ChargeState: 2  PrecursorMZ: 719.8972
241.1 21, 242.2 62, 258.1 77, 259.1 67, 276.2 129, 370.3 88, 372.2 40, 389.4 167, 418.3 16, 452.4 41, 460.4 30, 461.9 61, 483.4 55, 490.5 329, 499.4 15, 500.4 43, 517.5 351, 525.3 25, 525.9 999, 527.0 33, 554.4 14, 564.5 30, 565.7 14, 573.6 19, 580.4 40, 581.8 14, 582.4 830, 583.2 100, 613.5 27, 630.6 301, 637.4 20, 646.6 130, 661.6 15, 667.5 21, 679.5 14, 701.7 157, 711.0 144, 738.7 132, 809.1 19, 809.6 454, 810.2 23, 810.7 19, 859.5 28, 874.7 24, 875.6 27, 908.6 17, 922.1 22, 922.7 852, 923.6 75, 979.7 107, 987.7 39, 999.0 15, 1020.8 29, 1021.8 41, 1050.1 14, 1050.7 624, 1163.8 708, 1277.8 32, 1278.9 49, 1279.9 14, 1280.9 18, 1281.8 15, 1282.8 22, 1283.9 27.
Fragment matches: 276.2 [y2]; 389.4 [y3]; 452.4 [b1]; 460.4 [y4]; 499.4 [y5-18]; 500.4 [y5-17]; 517.5 [y5]; 580.4 [b2]; 613.5 [y6-17]; 630.6 [y6]; 667.5 [b3]; 701.7 [y7]; 711.0 [precursor-18(2+)]; 738.7 [b4]; 809.6 [b5]; 859.5 [y9]; 922.7 [b6]; 923.6 [b6+i]; 979.7 [b7]; 987.7 [y10]; 1050.7 [b8]; 1163.8 [b9]
Ranking:
  (+304.21)-FQSAAIGALQE [0.99]
Mods: a TMTpro tag on the N-terminus | Calculated monoisotopic mass: 1437.7788 Da | Error: +0.7 ppm | Share of listed intensity explained: 56% | Bond coverage: 9 of 10 | Termini: one end was not made by the enzyme

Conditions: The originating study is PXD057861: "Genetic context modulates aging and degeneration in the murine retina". This sample is of Mus musculus origin. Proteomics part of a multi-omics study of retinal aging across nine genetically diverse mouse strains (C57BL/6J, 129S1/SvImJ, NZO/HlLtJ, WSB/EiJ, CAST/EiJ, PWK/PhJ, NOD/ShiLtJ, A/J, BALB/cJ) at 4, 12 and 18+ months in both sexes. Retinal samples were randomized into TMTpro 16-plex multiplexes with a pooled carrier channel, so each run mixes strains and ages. Peptides were generated by digestion with trypsin. Peptides were fragmented with CID and the spectra were recorded on Orbitrap Eclipse. Fragment tolerance: 0.5 m/z.